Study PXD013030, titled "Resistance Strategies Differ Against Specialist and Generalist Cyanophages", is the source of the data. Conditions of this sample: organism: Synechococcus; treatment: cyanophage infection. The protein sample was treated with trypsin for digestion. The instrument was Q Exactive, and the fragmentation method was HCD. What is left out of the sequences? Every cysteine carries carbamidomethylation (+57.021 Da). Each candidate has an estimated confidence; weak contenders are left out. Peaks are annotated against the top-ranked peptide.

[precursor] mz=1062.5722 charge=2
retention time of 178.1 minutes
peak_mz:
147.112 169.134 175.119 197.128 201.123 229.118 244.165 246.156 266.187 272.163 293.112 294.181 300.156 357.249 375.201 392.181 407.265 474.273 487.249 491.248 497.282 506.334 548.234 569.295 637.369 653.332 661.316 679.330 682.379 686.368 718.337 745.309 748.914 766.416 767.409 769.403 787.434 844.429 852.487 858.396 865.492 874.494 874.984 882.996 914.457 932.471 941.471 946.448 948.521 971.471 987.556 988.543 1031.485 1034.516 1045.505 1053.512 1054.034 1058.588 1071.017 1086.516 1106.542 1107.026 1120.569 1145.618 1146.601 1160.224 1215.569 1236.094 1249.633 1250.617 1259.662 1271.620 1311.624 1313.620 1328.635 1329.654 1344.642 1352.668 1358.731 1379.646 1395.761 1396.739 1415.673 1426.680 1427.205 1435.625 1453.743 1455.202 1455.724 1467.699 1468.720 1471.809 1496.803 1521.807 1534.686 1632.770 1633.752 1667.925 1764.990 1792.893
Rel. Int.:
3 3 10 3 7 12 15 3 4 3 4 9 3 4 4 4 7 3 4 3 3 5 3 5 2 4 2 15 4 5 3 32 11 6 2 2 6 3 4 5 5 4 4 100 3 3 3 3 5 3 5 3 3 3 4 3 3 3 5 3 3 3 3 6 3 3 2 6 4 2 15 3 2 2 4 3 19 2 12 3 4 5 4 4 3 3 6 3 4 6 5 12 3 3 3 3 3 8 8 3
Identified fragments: y1 = 147.112; y2 = 244.165; y3 = 357.249; y8 = 787.434; y10 = 987.556; y11 = 1058.588; y12 = 1145.618; y13 = 1259.662; y14 = 1358.731; y15 = 1471.809; y17 = 1667.925; y18 = 1764.990; y18(2+) = 882.996; y19(2+) = 948.521; b2 = 229.118; b6 = 653.332; b7 = 766.416; b8 = 865.492; y18-17(2+) = 874.494; b11-17 = 1120.569; a2 = 201.123; internal PV-28 = 169.134; internal PV = 197.128; internal ASL = 272.163; internal PPV = 294.181; internal PPVL = 407.265; internal PPVLV = 506.334
Possible peptides:
* EVMPPVLVNSASLTGSGQLPK (98%)
Mods: none; Elemental formula: C93H158N24O30S; Monoisotopic mass: 2123.1296 Da; Precursor error: +0.1 ppm; Intensity explained: 46%; Bonds covered: 13 of 20; Residues whose order the peaks leave open: E1-V2, P5-V6, S12-L13, T14-Q18